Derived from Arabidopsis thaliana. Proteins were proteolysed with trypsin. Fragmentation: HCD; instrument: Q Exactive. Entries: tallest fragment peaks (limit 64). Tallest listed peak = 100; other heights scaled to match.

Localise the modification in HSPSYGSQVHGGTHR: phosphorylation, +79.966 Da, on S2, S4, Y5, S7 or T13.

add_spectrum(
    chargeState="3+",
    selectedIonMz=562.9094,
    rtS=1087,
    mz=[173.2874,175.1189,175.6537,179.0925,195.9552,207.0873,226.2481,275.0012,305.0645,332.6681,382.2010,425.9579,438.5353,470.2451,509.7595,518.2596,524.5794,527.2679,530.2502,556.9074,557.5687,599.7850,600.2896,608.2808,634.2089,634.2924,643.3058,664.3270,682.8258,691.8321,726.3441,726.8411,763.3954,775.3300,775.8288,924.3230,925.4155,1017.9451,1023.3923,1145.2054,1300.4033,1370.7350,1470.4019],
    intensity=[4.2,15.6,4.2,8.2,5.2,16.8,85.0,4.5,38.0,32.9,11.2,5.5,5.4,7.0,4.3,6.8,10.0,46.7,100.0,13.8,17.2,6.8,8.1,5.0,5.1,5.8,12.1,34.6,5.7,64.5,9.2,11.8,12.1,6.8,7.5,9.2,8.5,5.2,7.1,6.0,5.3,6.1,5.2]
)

For b2+ at 305.0645, y12++ at 643.3058 and y13++ at 691.8321, S2 gives a match and placement on S4 gives none. When tested against b2+ at 305.0645, y12++ at 643.3058 and y13++ at 691.8321, the placement at S2 holds and the placement at Y5 does not. The evidence from b2+ at 305.0645, y12++ at 643.3058 and y13++ at 691.8321 fits S2 and not S7. The site turns out to be S2: HS[Phospho]PSYGSQVHGGTHR.

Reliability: 99%
Fragment assignments:
mz,ion
530.2502,precursor-H3PO4+++
691.8321,y13++
527.2679,y5+
305.0645,b2+
664.3270,y6+
332.6681,y6++
207.0873,b2-H3PO4+
175.1189,y1+
556.9074,precursor-H2O+++
643.3058,y12++
763.3954,y7+
726.8411,y14-H3PO4++ M+1
382.2010,y7++
726.3441,y14-H3PO4++
924.3230,b8+
925.4155,b9-H3PO4+
600.2896,y11++ M+1
775.8288,y14++ M+1
1023.3923,b9+
470.2451,y4+
518.2596,y10++
599.7850,y11++
775.3300,y14++
682.8258,y13-H2O++